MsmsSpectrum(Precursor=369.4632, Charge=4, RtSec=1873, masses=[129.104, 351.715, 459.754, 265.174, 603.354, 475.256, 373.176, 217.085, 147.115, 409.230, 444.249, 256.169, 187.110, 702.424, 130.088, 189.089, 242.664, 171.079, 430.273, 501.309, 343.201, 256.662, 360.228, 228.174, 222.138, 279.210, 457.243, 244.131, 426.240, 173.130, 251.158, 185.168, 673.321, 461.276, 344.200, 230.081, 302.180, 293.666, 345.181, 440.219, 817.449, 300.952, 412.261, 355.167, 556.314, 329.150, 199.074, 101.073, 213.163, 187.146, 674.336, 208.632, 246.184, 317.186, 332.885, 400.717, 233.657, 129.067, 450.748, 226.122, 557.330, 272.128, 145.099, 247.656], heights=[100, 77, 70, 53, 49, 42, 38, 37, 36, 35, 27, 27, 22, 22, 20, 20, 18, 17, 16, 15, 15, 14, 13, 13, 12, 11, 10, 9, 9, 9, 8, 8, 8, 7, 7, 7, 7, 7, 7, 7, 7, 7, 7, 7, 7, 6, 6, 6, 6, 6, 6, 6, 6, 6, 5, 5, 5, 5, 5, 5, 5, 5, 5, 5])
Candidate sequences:
* VKDTITDVKDNVK [0.99]
Chemical formula: C63H111N17O23 | Calculated monoisotopic mass: 1473.8039 Da | Error: +13.4 ppm | Share of listed intensity explained: 63% | Bonds covered: 11 of 12 | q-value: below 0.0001 | Neutral mass: 1473.824 Da
Matched peaks: 147.115 (y1) | 246.184 (y2) | 360.228 (y3) | 475.256 (y4) | 603.354 (y5) | 302.180 (y5(2+)) | 702.424 (y6) | 351.715 (y6(2+)) | 817.449 (y7) | 409.230 (y7(2+)) | 459.754 (y8(2+)) | 228.174 (b2) | 343.201 (b3) | 444.249 (b4) | 129.104 (y1-18) | 130.088 (y1-17) | 457.243 (y4-18) | 293.666 (y5-17(2+)) | 400.717 (y7-17(2+)) | 450.748 (y8-18(2+)) | 426.240 (b4-18) | 189.089 (internal DT-28) | 199.074 (internal DT-18) | 217.085 (internal DT) | 230.081 (internal DN) | 244.131 (internal KD) | 329.150 (internal DNV) | 345.181 (internal KDT)

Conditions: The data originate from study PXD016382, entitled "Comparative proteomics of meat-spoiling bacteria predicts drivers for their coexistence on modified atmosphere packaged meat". The sample: material: bacterial cells; medium: meat simulation medium; time: exponential growth phase. Protein cleavage by trypsin. Which instrument and fragmentation? Q Exactive HF-X and HCD.